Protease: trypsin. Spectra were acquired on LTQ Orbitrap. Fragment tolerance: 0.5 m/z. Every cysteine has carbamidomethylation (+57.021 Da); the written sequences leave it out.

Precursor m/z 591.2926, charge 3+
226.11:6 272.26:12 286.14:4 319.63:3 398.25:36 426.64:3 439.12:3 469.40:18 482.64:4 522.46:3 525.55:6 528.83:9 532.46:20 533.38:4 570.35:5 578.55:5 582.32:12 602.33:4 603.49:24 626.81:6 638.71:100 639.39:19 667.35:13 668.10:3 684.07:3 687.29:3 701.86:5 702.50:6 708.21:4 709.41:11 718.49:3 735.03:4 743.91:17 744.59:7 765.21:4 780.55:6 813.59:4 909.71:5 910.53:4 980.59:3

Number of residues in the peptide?
It has 16 residues.

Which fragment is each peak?
272.26 is y(2), 286.14 is b(2), 398.25 is y(4)-H3PO4, 469.40 is y(5)-H3PO4, 532.46 is b(9)++, 603.49 is b(11)++, 638.71 is b(12)++ or y(13)-H3PO4++, 667.35 is b(13)++, 701.86 is b(14)-H3PO4++, 709.41 is y(7), 743.91 is y(14)++, 780.55 is b(6)

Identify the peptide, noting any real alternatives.
#1 VWLRPQPDAAAAGS(+79.97)PR: very strong